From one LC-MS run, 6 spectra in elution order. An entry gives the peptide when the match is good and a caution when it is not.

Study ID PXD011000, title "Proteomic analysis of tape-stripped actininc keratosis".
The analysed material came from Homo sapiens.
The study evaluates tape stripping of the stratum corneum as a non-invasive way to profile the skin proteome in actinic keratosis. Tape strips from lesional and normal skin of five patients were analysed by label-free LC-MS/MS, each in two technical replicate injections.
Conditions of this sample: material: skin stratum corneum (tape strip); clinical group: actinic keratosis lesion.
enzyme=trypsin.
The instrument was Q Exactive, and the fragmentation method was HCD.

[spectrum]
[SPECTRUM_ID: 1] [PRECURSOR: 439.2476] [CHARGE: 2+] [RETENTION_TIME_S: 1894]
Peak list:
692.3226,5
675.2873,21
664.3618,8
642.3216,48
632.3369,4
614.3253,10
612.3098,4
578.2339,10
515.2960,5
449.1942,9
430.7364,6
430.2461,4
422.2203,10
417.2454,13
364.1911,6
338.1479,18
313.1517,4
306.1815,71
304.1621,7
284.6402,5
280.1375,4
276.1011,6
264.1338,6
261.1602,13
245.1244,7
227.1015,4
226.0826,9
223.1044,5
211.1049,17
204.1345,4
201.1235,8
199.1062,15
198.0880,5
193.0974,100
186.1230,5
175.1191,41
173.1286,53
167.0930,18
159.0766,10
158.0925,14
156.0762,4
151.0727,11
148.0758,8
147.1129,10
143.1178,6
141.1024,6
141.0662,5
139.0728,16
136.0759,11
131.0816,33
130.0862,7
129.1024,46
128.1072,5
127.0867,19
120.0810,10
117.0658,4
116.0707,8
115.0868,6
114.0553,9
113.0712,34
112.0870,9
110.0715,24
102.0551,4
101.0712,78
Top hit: [Carbamidomethyl]-RSTITSR (prob. 0.30); alternatively something unlisted (prob. 0.70)
Interpreted peaks:
mz,ion
112.0870,R-NH3 immonium
158.0925,y1-NH3
175.1191,y1
245.1244,y2-NH3
430.2461,precursor-H2O²⁺
430.7364,precursor-NH3²⁺
515.2960,b4
664.3618,y6

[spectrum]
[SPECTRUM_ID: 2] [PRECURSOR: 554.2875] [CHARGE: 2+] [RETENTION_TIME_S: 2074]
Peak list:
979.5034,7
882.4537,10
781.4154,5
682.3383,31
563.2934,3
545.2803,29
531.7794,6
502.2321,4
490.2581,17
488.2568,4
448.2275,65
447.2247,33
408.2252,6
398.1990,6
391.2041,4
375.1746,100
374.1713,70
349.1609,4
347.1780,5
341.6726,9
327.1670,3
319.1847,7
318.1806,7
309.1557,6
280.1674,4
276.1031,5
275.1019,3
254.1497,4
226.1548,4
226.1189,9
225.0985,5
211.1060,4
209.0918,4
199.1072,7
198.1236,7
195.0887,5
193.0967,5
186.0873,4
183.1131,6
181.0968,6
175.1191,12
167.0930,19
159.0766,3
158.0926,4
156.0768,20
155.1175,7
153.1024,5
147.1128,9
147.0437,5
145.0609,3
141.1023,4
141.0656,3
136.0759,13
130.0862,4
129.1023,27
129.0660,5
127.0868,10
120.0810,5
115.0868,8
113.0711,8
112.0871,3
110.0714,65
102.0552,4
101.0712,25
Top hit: [Carbamidomethyl]-APTVHGGAGGAR (prob. 0.85); alternatively something unlisted (prob. 0.15)
Interpreted peaks:
mz,ion
101.0712,a1
110.0714,H immonium
112.0871,R-NH3 immonium
129.0660,b1
158.0926,y1-NH3
175.1191,y1
186.0873,internal-GGA
198.1236,a2
226.1189,b2
309.1557,b3-H2O
327.1670,b3
341.6726,y8²⁺
391.2041,y9²⁺
408.2252,b4-H2O
488.2568,y6
490.2581,y11²⁺
545.2803,y7
563.2934,b5
682.3383,y8
882.4537,y10
979.5034,y11

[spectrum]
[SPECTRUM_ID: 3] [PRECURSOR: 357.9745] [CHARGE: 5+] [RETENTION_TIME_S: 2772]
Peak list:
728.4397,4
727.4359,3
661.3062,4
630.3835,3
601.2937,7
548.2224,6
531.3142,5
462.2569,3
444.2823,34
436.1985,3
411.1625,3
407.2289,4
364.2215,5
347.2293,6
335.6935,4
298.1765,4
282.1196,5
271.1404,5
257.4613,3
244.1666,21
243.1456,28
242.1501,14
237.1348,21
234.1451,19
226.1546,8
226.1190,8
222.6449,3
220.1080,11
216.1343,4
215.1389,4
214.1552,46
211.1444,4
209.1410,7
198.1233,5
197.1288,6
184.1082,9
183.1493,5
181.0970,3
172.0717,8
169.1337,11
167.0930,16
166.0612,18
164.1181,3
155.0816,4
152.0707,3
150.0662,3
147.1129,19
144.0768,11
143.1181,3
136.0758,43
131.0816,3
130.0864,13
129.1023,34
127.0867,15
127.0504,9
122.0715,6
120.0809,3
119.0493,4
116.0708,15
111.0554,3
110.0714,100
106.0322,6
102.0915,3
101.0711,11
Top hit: [Carbamidomethyl]-HSEHIHTQAGSHYPK (prob. 0.25); alternatively H[Carbamidomethyl]SEHIHTQAGSHYPK (prob. 0.15); alternatively something unlisted (prob. 0.60)
The site of the modification is ambiguous.
Interpreted peaks under the best match:
mz,ion
101.0711,Q immonium
110.0714,H immonium
129.1023,y1-H2O
130.0864,y1-NH3
136.0758,Y immonium
147.1129,y1
167.0930,a1
226.1546,y2-H2O
244.1666,y2
282.1196,b2
407.2289,y3
411.1625,b3
548.2224,b4
661.3062,b5

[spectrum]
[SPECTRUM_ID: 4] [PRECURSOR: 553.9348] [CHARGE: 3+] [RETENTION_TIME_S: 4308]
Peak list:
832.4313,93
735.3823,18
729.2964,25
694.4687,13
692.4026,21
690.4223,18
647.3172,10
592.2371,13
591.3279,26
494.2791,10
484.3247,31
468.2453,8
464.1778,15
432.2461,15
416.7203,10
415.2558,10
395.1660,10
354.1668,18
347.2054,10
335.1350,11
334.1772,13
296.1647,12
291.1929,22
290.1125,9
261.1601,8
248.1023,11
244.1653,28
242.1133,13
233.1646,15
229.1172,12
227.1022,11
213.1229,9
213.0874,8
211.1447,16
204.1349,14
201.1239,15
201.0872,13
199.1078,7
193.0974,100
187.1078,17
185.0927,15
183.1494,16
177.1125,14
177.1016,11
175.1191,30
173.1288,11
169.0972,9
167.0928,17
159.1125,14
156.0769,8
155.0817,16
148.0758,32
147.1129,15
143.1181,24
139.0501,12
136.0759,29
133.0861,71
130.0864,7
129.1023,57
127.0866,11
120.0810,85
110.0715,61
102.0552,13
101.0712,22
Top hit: [Carbamidomethyl]-YNEQHVPGSPFTAR (prob. 0.75); alternatively something unlisted (prob. 0.25)
Interpreted peaks:
mz,ion
101.0712,Q immonium
102.0552,E immonium
110.0715,H immonium
120.0810,F immonium
127.0866,internal-PG-CO
136.0759,Y immonium
155.0817,internal-PG
175.1191,y1
185.0927,internal-SP
193.0974,a1
242.1133,internal-PGS
296.1647,y5²⁺
335.1350,b2
347.2054,y3
395.1660,internal-EQH
416.7203,y8²⁺
464.1778,b3
494.2791,y4
591.3279,y5
592.2371,b4
729.2964,b5
735.3823,y7
832.4313,y8

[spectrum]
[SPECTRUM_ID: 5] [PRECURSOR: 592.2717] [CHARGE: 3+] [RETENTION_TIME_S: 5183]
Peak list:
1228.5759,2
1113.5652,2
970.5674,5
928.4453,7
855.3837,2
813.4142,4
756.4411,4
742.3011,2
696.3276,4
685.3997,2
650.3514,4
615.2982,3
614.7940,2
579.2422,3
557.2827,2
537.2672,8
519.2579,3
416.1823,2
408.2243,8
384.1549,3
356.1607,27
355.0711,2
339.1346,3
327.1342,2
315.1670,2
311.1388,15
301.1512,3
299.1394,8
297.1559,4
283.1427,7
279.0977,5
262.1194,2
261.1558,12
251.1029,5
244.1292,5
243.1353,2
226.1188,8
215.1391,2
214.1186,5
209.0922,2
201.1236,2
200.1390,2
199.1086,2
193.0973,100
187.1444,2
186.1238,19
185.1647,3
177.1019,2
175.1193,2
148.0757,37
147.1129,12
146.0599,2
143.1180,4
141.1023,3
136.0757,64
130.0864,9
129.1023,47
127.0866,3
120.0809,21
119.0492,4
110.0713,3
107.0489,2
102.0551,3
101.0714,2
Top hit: [Carbamidomethyl]-YYYDGKDYIEFNK (prob. 0.75); alternatively something unlisted (prob. 0.25)
Interpreted peaks:
mz,ion
102.0551,E immonium
120.0809,F immonium
129.1023,y1-H2O
130.0864,y1-NH3
136.0757,Y immonium
147.1129,y1
186.1238,internal-GK
193.0973,a1
215.1391,internal-IE-CO
243.1353,internal-IE
244.1292,y2-NH3
251.1029,internal-YD-CO
261.1558,y2
262.1194,internal-FN
279.0977,internal-YD
299.1394,internal-YY-CO
301.1512,internal-DGK
327.1342,internal-YY
356.1607,a2
384.1549,b2
408.2243,y3
519.2579,y4-H2O
537.2672,y4
557.2827,y9²⁺
614.7940,y10²⁺
615.2982,y10²⁺ 13C
650.3514,y5
696.3276,y11²⁺
813.4142,y6
928.4453,y7
1113.5652,y9
1228.5759,y10

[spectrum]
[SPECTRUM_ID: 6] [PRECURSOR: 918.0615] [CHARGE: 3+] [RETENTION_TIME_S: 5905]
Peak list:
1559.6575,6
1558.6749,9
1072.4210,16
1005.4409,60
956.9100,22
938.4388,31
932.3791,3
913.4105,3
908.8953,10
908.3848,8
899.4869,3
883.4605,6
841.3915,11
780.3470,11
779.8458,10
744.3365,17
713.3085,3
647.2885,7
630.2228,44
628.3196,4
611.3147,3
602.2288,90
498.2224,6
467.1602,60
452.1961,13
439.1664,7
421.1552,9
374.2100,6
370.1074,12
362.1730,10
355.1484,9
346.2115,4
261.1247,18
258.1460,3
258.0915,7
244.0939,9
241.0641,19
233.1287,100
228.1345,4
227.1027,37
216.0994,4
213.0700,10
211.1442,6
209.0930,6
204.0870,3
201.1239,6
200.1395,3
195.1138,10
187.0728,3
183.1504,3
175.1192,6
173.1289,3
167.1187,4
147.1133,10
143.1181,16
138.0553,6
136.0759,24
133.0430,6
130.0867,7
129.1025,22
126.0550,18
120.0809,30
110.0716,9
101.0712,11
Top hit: C[Pyro-carbamidomethyl]PEPYLPPPC[Carbamidomethyl]PPEHC[Carbamidomethyl]PPPPC[Carbamidomethyl]QDK (prob. 0.75); alternatively something unlisted (prob. 0.25)
Interpreted peaks:
mz,ion
101.0712,Q immonium
110.0716,H immonium
129.1025,y1-H2O
130.0867,y1-NH3
133.0430,C(cam) immonium
136.0759,Y immonium
147.1133,y1
213.0700,a2
241.0641,b2
370.1074,b3
374.2100,internal-PYL
439.1664,a4
452.1961,internal-PPPC[Carbamidomethyl]
467.1602,b4
602.2288,a5
630.2228,b5
647.2885,y5
744.3365,y6
779.8458,y13²⁺
780.3470,y13²⁺ 13C
841.3915,y7
908.3848,y15²⁺
938.4388,y8
956.9100,y16²⁺
1005.4409,y17²⁺
1558.6749,y13